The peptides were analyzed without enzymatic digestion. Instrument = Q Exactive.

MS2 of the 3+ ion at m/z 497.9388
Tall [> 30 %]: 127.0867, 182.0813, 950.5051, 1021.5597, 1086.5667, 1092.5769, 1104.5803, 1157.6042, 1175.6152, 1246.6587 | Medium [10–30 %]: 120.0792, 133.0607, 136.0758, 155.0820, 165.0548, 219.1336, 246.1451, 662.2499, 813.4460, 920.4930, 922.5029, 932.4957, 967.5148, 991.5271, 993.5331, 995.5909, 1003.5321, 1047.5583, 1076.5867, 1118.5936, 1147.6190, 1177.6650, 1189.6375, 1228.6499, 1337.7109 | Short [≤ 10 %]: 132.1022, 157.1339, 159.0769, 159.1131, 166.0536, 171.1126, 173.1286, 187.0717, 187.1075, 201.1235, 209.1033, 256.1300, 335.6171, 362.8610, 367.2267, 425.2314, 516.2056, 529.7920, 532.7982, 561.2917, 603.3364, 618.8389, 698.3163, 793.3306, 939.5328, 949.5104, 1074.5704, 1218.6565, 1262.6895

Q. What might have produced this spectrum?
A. GPTEEIRALHAAIGG
Assignment confidence: 99%

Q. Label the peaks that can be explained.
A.
- 133.06: y2
- 246.15: y3
- 618.84: y12^2
- 1337.71: y13
- 155.08: b2
- 256.13: b3
- 967.51: b9
- 1104.58: b10
- 1175.62: b11
- 1246.66: b12
- 1218.66: y12-H2O
- 949.51: b9-H2O
- 950.51: b9-NH3
- 1086.57: b10-H2O
- 1157.60: b11-H2O
- 1228.65: b12-H2O
- 127.09: a2
- 939.53: a9
- 1076.59: a10
- 1147.62: a11
- 171.11: internal IG
- 209.10: internal HA

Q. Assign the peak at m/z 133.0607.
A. m/z 133.0607 is assigned as y2, that is, the last 2 residues (GG), charge 1+.

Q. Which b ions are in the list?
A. b2, b3, b9, b10, b11 and b12.

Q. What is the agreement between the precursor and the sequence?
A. Compared with the calculated m/z (497.9353), the error amounts to +7.0 ppm.